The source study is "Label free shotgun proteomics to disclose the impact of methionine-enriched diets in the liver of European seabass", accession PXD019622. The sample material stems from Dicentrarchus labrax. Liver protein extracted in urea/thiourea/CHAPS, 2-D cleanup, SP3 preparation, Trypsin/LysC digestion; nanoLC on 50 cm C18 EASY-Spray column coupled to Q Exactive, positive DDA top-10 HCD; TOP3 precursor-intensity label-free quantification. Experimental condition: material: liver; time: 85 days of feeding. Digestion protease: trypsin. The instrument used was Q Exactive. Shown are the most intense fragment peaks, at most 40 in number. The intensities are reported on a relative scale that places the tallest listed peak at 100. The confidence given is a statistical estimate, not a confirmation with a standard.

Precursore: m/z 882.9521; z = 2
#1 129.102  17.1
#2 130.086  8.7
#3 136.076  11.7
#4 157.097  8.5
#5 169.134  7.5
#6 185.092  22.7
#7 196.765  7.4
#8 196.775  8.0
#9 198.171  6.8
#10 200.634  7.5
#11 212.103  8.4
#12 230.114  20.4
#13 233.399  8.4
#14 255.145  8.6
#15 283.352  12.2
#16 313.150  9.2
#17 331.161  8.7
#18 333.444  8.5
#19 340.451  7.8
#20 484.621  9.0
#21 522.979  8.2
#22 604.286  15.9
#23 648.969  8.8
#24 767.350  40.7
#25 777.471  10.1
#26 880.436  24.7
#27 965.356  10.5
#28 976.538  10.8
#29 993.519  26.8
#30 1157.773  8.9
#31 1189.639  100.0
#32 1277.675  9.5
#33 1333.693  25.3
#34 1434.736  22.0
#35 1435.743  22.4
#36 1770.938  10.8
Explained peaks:
m/z 604.286: y6
m/z 767.350: y7
m/z 880.436: y8
m/z 993.519: y9
m/z 1189.639: y11
m/z 1333.693: y13
m/z 1434.736: y14
m/z 331.161: b3
m/z 255.145: y2-NH3
m/z 185.092: b2-H2O
m/z 313.150: b3-H2O
m/z 212.103: int(TQ-H2O)
m/z 230.114: int(TQ)
m/z 136.076: Imm-Y
m/z 1435.743: y14 13C
Putative IDs:
1. TTQTGSPVLLYSGGMPR [90%]
Mods: none; Calculated mass: 1763.8876 Da; Error: +1.1 ppm; Share of listed intensity explained: 65%; Bond coverage: 7 of 16; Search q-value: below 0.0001; Protein match: LLGL scribble cell polarity complex component 1 (llgl1, A0A8C4DQN3); Residues whose order the peaks leave open: T1-Q3, G5-S6, P7-V8, S12-R17